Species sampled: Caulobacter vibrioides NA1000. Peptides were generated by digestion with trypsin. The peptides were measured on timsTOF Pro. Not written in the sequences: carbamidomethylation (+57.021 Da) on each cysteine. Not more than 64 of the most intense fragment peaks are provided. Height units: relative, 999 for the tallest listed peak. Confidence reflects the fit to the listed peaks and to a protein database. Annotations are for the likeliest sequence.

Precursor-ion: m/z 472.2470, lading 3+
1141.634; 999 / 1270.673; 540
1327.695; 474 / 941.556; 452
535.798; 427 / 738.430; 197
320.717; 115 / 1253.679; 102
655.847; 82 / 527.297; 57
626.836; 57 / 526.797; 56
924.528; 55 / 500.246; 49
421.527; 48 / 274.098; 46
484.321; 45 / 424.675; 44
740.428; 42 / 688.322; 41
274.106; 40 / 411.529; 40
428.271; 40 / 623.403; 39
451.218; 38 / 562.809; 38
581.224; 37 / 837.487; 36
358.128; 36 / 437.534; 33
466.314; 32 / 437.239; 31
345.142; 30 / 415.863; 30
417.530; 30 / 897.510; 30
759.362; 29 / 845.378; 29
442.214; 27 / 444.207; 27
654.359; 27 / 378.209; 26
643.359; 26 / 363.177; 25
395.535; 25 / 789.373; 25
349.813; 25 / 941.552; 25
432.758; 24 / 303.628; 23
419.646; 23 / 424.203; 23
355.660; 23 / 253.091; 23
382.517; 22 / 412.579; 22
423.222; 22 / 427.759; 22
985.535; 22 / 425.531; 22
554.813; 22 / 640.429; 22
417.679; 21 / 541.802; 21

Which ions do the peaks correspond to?
484.321 → y4
640.429 → y5 +R
320.717 → y5^2
427.759 → y7^2 +VD
941.552 → y8 +S
535.798 → y9^2 +E
1141.634 → y10 +A
1270.673 → y11 +E
1327.695 → y12 +G
274.106 → b3 +SGE
345.142 → b4 +A
466.314 → y4-H2O
623.403 → y5-NH3
738.430 → y6-NH3
837.487 → y7-NH3
924.528 → y8-NH3
526.797 → y9-H2O^2
527.297 → y9-NH3^2
562.809 → y10-NH3^2
626.836 → y11-H2O^2
655.847 → y12-NH3^2

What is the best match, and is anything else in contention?
SGEAESVDRPVLR - 99%

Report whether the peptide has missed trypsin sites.
No site was missed.

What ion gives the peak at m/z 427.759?
The peak at m/z 427.759 is assigned to y7^2, which represents the last 7 residues (VDRPVLR), charge 2+.

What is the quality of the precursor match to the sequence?
That is an error of -1.4 ppm, since the calculated m/z is 472.2477.

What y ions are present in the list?
y4, y5, y7, y8, y9, y10, y11 and y12.